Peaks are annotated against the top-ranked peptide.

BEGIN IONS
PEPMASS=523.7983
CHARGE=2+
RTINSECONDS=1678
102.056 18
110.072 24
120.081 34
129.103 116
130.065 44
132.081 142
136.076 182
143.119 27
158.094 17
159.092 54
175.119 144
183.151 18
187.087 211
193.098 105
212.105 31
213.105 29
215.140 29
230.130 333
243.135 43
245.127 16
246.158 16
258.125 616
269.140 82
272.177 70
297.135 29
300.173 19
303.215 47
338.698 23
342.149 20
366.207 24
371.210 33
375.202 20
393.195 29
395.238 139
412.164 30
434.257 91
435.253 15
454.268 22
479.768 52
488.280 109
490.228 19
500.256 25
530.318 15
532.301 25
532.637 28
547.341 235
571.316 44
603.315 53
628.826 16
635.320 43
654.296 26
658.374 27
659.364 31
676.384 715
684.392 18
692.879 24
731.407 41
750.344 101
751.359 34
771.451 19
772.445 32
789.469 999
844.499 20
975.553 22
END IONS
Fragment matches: {"102.06": "imm(E)", "158.09": "y1-NH3", "159.09": "imm(W)", "175.12": "y1", "215.14": "IE-CO internal", "230.13": "a2", "243.14": "IE internal", "258.13": "b2", "272.18": "WI-CO internal", "300.17": "WI internal", "303.22": "y2", "338.70": "y5 2+", "371.21": "b3", "395.24": "y6 2+", "434.26": "y3", "479.77": "y7-NH3 2+", "488.28": "y7 2+", "500.26": "b4", "530.32": "y4-NH3", "547.34": "y4", "658.37": "y5-H2O", "659.36": "y5-NH3", "676.38": "y5", "771.45": "y6-H2O", "772.45": "y6-NH3", "789.47": "y6", "975.55": "y7"}
Assignment: AWIELMKR, 99%
Mods: none
Chemical formula: C48H79N13O11S
Monoisotopic mass: 1045.5743 Da
Intensity explained: 69%
Protein: Maltodextrin phosphorylase (SAMN02745219_00188, A0A1M6AL29)
Order not fixed by the main ion series: none

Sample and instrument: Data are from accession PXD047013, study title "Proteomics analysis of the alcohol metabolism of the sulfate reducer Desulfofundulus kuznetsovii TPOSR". Material from Desulfofundulus sp. TPOSR was analysed. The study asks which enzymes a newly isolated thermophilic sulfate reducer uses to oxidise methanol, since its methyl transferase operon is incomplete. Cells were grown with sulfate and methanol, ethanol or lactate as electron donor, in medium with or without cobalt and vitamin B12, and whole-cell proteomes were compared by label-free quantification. Protease used: trypsin. Fragmentation: HCD; instrument: Orbitrap Exploris 480.